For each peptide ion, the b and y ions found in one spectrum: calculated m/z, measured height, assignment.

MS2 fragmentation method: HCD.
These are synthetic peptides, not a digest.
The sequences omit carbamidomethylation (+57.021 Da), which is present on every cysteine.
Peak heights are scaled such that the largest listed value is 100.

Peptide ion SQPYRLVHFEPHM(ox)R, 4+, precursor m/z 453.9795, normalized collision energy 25
- 216.098 (15) "b2"
- 278.637 (9) "y4++"
- 416.692 (2) "y6++"
- 485.222 (2) "y7++"
- 500.922 (1) "y11+++"
- 533.273 (100) "y12+++"
- 556.266 (8) "y4"
- 629.322 (2) "b10++"
- 685.309 (2) "y5"
- 832.377 (2) "y6"

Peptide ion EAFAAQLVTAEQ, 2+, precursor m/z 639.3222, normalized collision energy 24
- 147.076 (100) "y1"
- 201.087 (8) "b2"
- 276.119 (19) "y2"
- 347.156 (6) "y3"
- 348.155 (5) "b3"
- 419.193 (6) "b4"
- 448.204 (35) "y4"
- 490.230 (7) "b5"
- 547.272 (12) "y5"
- 618.288 (18) "b6"
- 660.356 (15) "y6"
- 731.372 (18) "b7"
- 788.415 (6) "y7"
- 830.441 (17) "b8"
- 931.488 (4) "b9"
- 1002.525 (5) "b10"

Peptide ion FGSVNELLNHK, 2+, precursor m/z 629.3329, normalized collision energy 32
- 147.113 (29) "y1"
- 205.097 (52) "b2"
- 284.172 (34) "y2"
- 292.129 (61) "b3"
- 391.198 (3) "b4"
- 398.215 (41) "y3"
- 434.238 (14) "y7++"
- 483.772 (10) "y8++"
- 505.241 (4) "b5"
- 511.299 (35) "y4"
- 527.288 (17) "y9++"
- 555.799 (25) "y10++"
- 624.383 (45) "y5"
- 634.283 (4) "b6"
- 747.367 (3) "b7"
- 753.425 (34) "y6"
- 867.468 (100) "y7"
- 966.537 (23) "y8"
- 1053.569 (19) "y9"
- 1110.590 (23) "y10"

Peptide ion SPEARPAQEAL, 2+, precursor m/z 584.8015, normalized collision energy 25
- 132.102 (11) "y1"
- 185.092 (8) "b2"
- 203.139 (18) "y2"
- 314.135 (7) "b3"
- 332.182 (5) "y3"
- 385.172 (3) "b4"
- 419.214 (10) "b8++"
- 460.240 (2) "y4"
- 483.736 (84) "b9++"
- 519.254 (100) "b10++"
- 541.273 (39) "b5"
- 628.330 (14) "y6"
- 709.363 (7) "b7"
- 784.431 (6) "y7"
- 837.421 (21) "b8"
- 855.468 (10) "y8"
- 966.464 (28) "b9"
- 984.511 (11) "y9"
- 1037.501 (13) "b10"

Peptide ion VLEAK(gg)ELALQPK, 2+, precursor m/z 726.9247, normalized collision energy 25
- 147.113 (2) "y1"
- 213.160 (35) "b2"
- 244.166 (100) "y2"
- 342.202 (21) "b3"
- 372.224 (32) "y3"
- 413.239 (13) "b4"
- 485.308 (20) "y4"
- 520.809 (7) "y8++"
- 556.345 (58) "y5"
- 620.848 (76) "y10++"
- 655.377 (27) "b5"
- 669.429 (25) "y6"
- 677.390 (36) "y11++"
- 784.420 (14) "b6"
- 798.472 (56) "y7"
- 897.504 (23) "b7"
- 968.541 (18) "b8"
- 1040.610 (33) "y8"
- 1081.625 (35) "b9"
- 1111.647 (44) "y9"
- 1209.684 (64) "b10"
- 1240.690 (35) "y10"

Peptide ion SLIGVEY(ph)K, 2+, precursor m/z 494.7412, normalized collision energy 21
- 147.113 (2) "y1"
- 201.123 (59) "b2"
- 314.207 (19) "b3"
- 371.229 (5) "b4"
- 390.142 (5) "y2"
- 394.683 (69) "y6++"
- 451.225 (3) "y7++"
- 470.297 (4) "b5"
- 519.185 (15) "y3"
- 599.340 (5) "b6"
- 618.253 (11) "y4"
- 675.275 (100) "y5"
- 788.359 (75) "y6"

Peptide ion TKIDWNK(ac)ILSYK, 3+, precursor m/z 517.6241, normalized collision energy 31
- 147.113 (39) "y1"
- 199.108 (3) "y3++"
- 230.150 (25) "b2"
- 310.176 (35) "y2"
- 343.234 (7) "b3"
- 397.208 (52) "y3"
- 458.261 (26) "b4"
- 464.748 (28) "b7++"
- 510.292 (100) "y4"
- 623.376 (61) "y5"
- 644.340 (9) "b5"
- 725.409 (8) "y11++"
- 758.383 (6) "b6"
- 793.482 (28) "y6"
- 907.525 (6) "y7"
- 928.489 (23) "b7"

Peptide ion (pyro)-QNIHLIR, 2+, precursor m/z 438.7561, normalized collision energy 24
- 175.119 (33) "y1"
- 226.082 (3) "b2"
- 269.677 (89) "y4++"
- 288.203 (53) "y2"
- 326.219 (20) "y5++"
- 339.166 (3) "b3"
- 383.240 (3) "y6++"
- 401.287 (100) "y3"
- 476.225 (68) "b4"
- 538.346 (60) "y4"
- 589.309 (32) "b5"
- 651.430 (3) "y5"
- 702.393 (16) "b6"

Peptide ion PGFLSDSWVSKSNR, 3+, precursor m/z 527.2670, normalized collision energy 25
- 155.081 (25) "b2"
- 296.164 (6) "y5++"
- 302.150 (25) "b3"
- 345.698 (6) "y6++"
- 376.194 (12) "y3"
- 415.234 (6) "b4"
- 482.254 (25) "y8++"
- 504.289 (12) "y4"
- 539.767 (12) "y9++"
- 583.283 (62) "y10++"
- 591.321 (50) "y5"
- 617.293 (12) "b6"
- 639.826 (56) "y11++"
- 690.389 (19) "y6"
- 713.360 (56) "y12++"
- 741.870 (100) "y13++"
- 890.404 (6) "b8"

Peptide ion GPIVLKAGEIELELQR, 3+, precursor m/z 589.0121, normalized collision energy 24
- 155.081 (33) "b2"
- 175.119 (7) "y1"
- 268.166 (29) "b3"
- 303.178 (11) "y2"
- 329.698 (13) "y5++"
- 367.234 (16) "b4"
- 394.219 (4) "y6++"
- 416.262 (28) "y3"
- 433.261 (4) "b9++"
- 450.761 (7) "y7++"
- 480.318 (13) "b5"
- 489.803 (5) "b10++"
- 545.304 (48) "y4"
- 554.324 (18) "b11++"
- 608.413 (2) "b6"
- 610.866 (6) "b12++"
- 643.359 (27) "y11++"
- 658.388 (54) "y5"
- 675.387 (5) "b13++"
- 679.450 (2) "b7"
- 699.901 (69) "y12++"
- 736.472 (2) "b8"
- 749.435 (100) "y13++"
- 787.431 (39) "y6"
- 805.977 (52) "y14++"
- 854.504 (2) "y15++"
- 865.514 (29) "b9"
- 900.515 (6) "y7"
- 978.598 (12) "b10"
- 1086.579 (4) "y9"
- 1107.641 (15) "b11"
- 1157.616 (5) "y10"
- 1220.725 (2) "b12"

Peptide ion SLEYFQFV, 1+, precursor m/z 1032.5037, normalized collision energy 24
- 118.086 (5) "y1"
- 201.123 (7) "b2"
- 265.155 (7) "y2"
- 330.166 (30) "b3"
- 393.213 (40) "y3"
- 493.229 (50) "b4"
- 540.282 (36) "y4"
- 640.298 (57) "b5"
- 703.345 (19) "y5"
- 768.356 (97) "b6"
- 832.388 (8) "y6"
- 915.425 (100) "b7"

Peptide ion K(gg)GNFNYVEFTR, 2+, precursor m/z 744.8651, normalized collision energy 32
- 175.119 (34) "y1"
- 276.167 (20) "y2"
- 300.167 (25) "b2"
- 414.210 (20) "b3"
- 423.235 (49) "y3"
- 552.278 (80) "y4"
- 561.278 (10) "b4"
- 651.346 (63) "y5"
- 675.321 (10) "b5"
- 814.409 (70) "y6"
- 838.384 (13) "b6"
- 928.452 (99) "y7"
- 1066.495 (7) "b8"
- 1075.521 (85) "y8"
- 1189.564 (84) "y9"
- 1246.585 (100) "y10"